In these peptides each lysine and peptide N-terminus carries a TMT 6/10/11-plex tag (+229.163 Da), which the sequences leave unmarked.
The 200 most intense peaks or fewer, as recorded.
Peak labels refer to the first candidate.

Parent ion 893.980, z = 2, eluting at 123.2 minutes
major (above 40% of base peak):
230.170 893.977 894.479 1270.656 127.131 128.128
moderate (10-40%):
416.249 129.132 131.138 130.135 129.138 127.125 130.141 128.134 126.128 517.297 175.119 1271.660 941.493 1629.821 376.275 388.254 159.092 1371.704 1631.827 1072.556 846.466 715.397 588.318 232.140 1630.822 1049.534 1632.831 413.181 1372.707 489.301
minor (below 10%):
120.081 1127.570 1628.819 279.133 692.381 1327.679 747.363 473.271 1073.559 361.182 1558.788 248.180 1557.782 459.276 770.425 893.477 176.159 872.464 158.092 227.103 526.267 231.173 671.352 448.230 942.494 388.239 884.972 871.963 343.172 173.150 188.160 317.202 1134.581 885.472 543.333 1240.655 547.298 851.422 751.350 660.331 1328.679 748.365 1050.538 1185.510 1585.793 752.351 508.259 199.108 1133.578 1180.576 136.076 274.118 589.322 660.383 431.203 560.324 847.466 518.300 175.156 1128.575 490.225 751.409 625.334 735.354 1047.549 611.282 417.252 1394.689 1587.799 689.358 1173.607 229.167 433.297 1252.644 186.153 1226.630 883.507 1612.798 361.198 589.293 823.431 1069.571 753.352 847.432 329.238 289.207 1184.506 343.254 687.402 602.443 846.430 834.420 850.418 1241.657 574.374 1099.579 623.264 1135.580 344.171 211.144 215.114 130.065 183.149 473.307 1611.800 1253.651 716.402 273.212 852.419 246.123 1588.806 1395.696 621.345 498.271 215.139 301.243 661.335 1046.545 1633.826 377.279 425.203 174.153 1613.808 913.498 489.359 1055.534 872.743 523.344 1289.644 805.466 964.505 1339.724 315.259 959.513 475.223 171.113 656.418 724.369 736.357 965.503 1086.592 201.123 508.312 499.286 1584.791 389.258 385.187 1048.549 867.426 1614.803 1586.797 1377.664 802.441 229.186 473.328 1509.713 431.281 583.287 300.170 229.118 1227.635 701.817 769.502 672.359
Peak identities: 126.128 reporter; 127.125 reporter; 127.131 reporter; 128.128 reporter; 128.134 reporter; 129.132 reporter; 129.138 reporter; 130.135 reporter; 130.141 reporter; 131.138 reporter; 158.092 y(1)-NH3; 159.092 imm(W); 175.119 y(1); 230.170 tag ion; 231.173 tag ion 13C; 361.198 y(2); 388.254 a(1); 389.258 a(1) 13C; 413.181 int. PEW; 416.249 b(1); 417.252 b(1) 13C; 425.203 int. PTPE; 431.203 y(3)-NH3; 448.230 y(3); 489.301 a(2); 499.286 b(2)-H2O; 517.297 b(2); 518.300 b(2) 13C; 526.267 int. PEWI; 547.298 y(4); 611.282 int. PTPEW; 625.334 int. PEWIV; 660.383 y(5); 687.402 a(4); 715.397 b(4); 716.402 b(4) 13C; 724.369 int. PTPEWI; 846.466 y(6); 847.466 y(6) 13C; 884.972 precursor-H2O 2+; 885.472 precursor-H2O 2+ 13C; 893.977 precursor 2+; 894.479 precursor 2+ 13C; 913.498 a(6); 941.493 b(6); 942.494 b(6) 13C; 1055.534 y(8)-NH3; 1072.556 y(8); 1073.559 y(8) 13C; 1099.579 a(7); 1127.570 b(7); 1128.575 b(7) 13C; 1173.607 y(9); 1240.655 b(8); 1241.657 b(8) 13C; 1252.644 y(10)-H2O; 1253.651 y(10)-H2O 13C; 1270.656 y(10); 1271.660 y(10) 13C; 1339.724 b(9); 1371.704 y(11); 1372.707 y(11) 13C
Putative peptide: WTPTPEWIVSWR, probability 99%
Mods: only the fixed ones; Formula: C84[13C]4H124N19[15N]O20; Monoisotopic mass: 1785.9405 Da; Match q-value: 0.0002; Observed mass: 1785.945 Da

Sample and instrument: Sample source (organism): Drosophila melanogaster. Sample conditions: run type: fraction series; strain: w1118; material: thorax (skeletal muscle), male; mixed conditions: age 1 week and 8 weeks; fraction: 11. The peptides come from proteins digested with trypsin. Peptides were fragmented with HCD and the spectra were recorded on Orbitrap Fusion.